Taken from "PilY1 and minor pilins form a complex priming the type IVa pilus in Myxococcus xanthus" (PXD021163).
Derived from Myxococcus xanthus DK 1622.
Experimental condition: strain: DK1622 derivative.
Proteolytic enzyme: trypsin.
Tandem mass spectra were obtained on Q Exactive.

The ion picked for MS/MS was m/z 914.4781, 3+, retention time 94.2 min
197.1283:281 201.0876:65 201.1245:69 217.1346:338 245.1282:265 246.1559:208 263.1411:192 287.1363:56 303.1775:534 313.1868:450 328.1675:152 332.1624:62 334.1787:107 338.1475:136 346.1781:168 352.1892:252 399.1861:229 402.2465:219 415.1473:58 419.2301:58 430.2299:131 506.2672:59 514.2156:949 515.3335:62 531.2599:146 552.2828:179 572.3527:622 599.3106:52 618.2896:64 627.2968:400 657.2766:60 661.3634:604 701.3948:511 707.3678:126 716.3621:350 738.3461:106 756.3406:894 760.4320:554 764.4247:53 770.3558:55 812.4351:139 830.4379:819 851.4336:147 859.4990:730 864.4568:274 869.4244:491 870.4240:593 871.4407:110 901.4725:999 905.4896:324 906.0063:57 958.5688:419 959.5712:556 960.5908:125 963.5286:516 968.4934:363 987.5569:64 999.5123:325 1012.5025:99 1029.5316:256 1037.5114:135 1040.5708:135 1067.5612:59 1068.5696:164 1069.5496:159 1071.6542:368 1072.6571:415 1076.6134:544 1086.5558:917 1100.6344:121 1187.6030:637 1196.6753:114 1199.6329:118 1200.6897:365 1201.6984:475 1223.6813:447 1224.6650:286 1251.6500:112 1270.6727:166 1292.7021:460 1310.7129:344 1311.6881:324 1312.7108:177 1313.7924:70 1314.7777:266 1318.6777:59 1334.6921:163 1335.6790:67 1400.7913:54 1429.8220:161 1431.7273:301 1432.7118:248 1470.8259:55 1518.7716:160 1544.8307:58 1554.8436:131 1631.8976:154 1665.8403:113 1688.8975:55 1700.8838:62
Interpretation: LAQVSVEHVLFSPFTGQAEEGLVGAR (confident, 99%)
Modifications: none; Share of listed intensity explained: 45%; Backbone bonds with an ion: 17 of 25; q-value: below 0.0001; Species: Myxococcus xanthus
Ion assignments:
- 201.0876: internal AE
- 217.1346: internal PF-CO
- 245.1282: internal PF
- 246.1559: y2
- 287.1363: internal TGQ
- 303.1775: y3
- 313.1868: b3
- 328.1675: internal PFT-H2O
- 332.1624: internal FSP
- 346.1781: internal PFT
- 402.2465: y4
- 506.2672: y10-H2O++
- 515.3335: y5
- 531.2599: internal PFTGQ
- 572.3527: y6
- 701.3948: y7
- 707.3678: y14-H2O++
- 716.3621: y14++
- 812.4351: y8-H2O
- 830.4379: y8
- 864.4568: b8
- 901.4725: y9
- 963.5286: b9
- 999.5123: y19-NH3++
- 1012.5025: y10-NH3
- 1029.5316: y10
- 1076.6134: b10
- 1086.5558: y11
- 1187.6030: y12
- 1223.6813: b11
- 1292.7021: b12-H2O
- 1310.7129: b12
- 1431.7273: y14
- 1518.7716: y15
- 1554.8436: b14
- 1665.8403: y16